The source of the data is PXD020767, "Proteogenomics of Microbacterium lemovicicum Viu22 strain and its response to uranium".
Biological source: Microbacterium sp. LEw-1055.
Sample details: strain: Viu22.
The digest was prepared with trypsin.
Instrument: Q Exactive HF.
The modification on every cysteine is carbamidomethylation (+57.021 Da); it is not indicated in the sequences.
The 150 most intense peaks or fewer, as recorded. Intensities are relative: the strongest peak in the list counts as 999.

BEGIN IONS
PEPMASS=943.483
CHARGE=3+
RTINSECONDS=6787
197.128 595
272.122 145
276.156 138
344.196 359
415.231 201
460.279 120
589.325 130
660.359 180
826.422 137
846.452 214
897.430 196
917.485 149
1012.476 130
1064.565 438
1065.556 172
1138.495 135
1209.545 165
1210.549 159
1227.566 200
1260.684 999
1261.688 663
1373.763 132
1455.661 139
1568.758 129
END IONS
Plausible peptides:
1. AGTTVSHTAADGSAVELPVFASVAEAIEK - probable
Molecular formula: C123H198N32O44
Explained intensity: 91%
Bonds covered: 13 of 28
Precursor neutral mass: 2827.427 Da
Identified fragments:
PV internal 197.128
y2 276.156
PVF internal 344.196
y4 460.279
y5 589.325
y6 660.359
b9 826.422
y8 846.452
b10 897.430
y9 917.485
b11 1012.476
y10 1064.565
b13-H2O 1138.495
b14-H2O 1209.545
b14-H2O iso1 1210.549
b14 1227.566
y12 1260.684
y12 iso1 1261.688
y13 1373.763
b16 1455.661
b17 1568.758